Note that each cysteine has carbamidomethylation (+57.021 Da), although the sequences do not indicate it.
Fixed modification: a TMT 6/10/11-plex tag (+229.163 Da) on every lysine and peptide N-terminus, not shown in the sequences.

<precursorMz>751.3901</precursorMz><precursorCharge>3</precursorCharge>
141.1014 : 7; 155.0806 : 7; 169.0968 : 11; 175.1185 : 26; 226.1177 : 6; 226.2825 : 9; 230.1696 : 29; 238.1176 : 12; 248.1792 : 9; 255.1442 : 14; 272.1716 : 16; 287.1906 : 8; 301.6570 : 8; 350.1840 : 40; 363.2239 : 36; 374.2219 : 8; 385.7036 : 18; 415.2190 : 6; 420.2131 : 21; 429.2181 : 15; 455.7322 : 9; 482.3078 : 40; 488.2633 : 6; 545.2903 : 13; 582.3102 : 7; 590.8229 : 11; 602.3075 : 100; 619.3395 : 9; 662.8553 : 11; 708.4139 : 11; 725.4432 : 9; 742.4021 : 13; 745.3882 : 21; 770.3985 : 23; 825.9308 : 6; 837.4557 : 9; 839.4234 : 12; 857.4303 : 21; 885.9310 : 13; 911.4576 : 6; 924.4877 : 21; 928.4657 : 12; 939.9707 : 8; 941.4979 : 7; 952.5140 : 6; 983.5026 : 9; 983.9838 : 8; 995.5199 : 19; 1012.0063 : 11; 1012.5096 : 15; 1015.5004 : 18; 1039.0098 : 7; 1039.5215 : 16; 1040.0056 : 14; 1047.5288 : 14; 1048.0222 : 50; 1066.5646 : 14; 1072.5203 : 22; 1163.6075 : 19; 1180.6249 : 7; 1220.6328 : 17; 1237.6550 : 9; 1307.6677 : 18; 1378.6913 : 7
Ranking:
1. GSGGGGPASASGPAASESRPLPR (prob. 0.99)
Mods: only the fixed ones
Elemental formula: C90[13C]4H155N30[15N]O33
Calculated mass: 2251.1508 Da
Neutral mass: 2251.148 Da
Stretches of unproven order: P7-A8, P13-E17, S18-R19, P20-L21
Peak assignments: 141.10 -> internal PA-CO | 155.08 -> internal GP | 169.10 -> internal PA | 175.12 -> y1 | 226.12 -> internal GPA | 230.17 -> tag ion | 255.14 -> y2-NH3 | 272.17 -> y2 | 287.19 -> b1 | 363.22 -> y6^2 | 374.22 -> b2 | 482.31 -> y4 | 488.26 -> b4 | 545.29 -> b5 | 582.31 -> y11-NH3^2 | 590.82 -> y11^2 | 602.31 -> b6 | 619.34 -> y12^2 | 662.86 -> y13^2 | 708.41 -> y6-NH3 | 725.44 -> y6 | 742.40 -> a8 | 745.39 -> parent-H2O^3 | 770.40 -> b8 | 825.93 -> y17^2 | 837.46 -> y7-NH3 | 839.42 -> b9-H2O | 857.43 -> b9 | 885.93 -> b19^2 | 911.46 -> y20^2 | 924.49 -> y8-NH3 | 928.47 -> b10 | 939.97 -> y21^2 | 983.50 -> y22^2 | 995.52 -> y9-NH3 | 1015.50 -> b11 | 1039.52 -> b22^2 | 1066.56 -> y10-NH3 | 1072.52 -> b12 | 1163.61 -> y11-NH3 | 1180.62 -> y11 | 1220.63 -> y12-NH3 | 1237.66 -> y12 | 1307.67 -> y13-NH3 | 1378.69 -> y14-NH3

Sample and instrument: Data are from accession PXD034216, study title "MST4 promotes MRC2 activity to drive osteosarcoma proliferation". The sample was prepared from Homo sapiens. Conditions of this sample: strain: SaOS-2; material: osteosarcoma cells; tmt mix: MST4 overexpression and empty vector control, three replicates each. Protease used: trypsin. Fragmentation: HCD; instrument: Orbitrap Fusion.